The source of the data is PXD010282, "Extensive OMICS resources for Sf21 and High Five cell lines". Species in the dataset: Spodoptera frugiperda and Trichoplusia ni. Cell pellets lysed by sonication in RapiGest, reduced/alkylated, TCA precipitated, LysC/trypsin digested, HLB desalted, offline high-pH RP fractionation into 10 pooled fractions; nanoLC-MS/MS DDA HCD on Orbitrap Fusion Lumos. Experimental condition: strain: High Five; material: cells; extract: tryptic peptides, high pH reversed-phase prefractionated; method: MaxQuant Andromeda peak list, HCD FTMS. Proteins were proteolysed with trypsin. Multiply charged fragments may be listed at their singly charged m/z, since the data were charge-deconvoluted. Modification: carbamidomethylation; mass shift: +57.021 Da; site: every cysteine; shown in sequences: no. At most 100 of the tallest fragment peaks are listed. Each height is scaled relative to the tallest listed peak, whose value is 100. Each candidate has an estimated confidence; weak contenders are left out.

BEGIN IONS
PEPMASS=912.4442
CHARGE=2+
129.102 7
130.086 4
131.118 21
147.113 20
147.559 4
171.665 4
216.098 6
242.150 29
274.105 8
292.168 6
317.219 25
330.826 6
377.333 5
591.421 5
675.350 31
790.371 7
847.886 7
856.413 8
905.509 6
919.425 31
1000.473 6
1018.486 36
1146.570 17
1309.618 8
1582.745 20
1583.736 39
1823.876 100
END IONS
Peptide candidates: {"IQSGEYKVEDGWDGIK": "confident, 99%"}
Modifications: none | Elemental formula: C81H122N20O28 | Mass error: +0.1 ppm | Intensity explained: 77% | Backbone bonds with an ion: 9 of 15 | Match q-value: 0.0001 | Protein match: Ras-related protein Rab-39B (LOC113500058, A0A7E5W8I0) | Location: 183-198 | Protein's organism: Trichoplusia ni
Fragment matches: 129.102 y1-H2O, 130.086 y1-NH3, 147.113 y1, 216.098 int. QS, 242.150 b2, 274.105 int. SGE, 292.168 int. YK, 317.219 y3, 675.350 y6, 790.371 y7, 919.425 y8, 1000.473 y9-H2O, 1018.486 y9, 1146.570 y10, 1309.618 y11, 1582.745 y14, 1823.876 precursor